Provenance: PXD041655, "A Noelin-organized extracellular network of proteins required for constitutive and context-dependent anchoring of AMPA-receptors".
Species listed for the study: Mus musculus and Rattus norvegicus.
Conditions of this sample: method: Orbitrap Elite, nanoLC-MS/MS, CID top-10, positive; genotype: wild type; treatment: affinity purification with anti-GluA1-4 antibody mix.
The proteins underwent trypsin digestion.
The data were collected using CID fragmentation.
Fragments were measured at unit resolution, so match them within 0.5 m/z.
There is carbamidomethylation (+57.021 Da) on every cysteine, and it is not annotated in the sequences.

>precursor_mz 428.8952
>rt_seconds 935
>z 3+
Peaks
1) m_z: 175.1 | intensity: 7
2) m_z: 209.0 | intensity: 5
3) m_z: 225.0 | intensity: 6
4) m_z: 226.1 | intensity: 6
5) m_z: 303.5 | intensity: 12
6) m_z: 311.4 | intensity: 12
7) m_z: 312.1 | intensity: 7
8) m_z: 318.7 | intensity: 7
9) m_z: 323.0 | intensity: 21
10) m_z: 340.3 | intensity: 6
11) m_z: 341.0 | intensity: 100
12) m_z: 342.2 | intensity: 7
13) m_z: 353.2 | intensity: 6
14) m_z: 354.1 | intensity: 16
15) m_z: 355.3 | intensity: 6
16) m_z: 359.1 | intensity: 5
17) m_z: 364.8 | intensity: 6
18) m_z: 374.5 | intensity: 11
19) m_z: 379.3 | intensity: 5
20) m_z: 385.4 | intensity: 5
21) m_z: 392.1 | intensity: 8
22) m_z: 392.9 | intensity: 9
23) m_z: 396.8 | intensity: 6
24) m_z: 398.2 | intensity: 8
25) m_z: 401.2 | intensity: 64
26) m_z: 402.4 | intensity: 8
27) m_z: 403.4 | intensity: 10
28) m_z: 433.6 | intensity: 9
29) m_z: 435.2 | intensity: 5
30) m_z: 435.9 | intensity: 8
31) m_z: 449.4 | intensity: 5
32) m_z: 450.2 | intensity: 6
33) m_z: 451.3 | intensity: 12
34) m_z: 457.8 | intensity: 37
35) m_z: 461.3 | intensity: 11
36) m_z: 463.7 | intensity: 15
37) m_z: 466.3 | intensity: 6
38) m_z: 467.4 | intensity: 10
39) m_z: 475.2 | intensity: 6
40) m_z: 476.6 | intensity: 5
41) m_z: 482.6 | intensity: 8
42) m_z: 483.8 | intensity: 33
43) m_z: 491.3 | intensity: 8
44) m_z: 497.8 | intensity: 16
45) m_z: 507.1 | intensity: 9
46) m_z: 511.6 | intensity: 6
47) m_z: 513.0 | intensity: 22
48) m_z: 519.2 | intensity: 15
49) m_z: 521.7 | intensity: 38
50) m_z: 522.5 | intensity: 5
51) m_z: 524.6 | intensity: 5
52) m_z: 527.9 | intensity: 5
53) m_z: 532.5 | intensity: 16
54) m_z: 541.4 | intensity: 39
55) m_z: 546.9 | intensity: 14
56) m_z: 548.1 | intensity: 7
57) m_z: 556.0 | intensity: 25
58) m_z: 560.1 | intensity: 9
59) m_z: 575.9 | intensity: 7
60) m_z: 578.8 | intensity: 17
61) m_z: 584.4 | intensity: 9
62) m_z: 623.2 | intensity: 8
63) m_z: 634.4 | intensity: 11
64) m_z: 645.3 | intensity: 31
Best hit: QNQLRPSSAQR - 99%
Mods: none
Formula: C51H89N21O18
Error: -4.4 ppm
Share of listed intensity explained: 29%
Bonds covered: 7 of 10
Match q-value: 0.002
Taxon: Mus musculus
Observed mass: 1283.664 Da
Peaks accounted for: 401.2 [y7++], 521.7 [y9++], 457.8 [y8++], 645.3 [y6], 556.0 [b10++], 578.8 [y10++], 354.1 [b3-NH3], 461.3 [y4], 175.1 [y1], 353.2 [b3-H2O]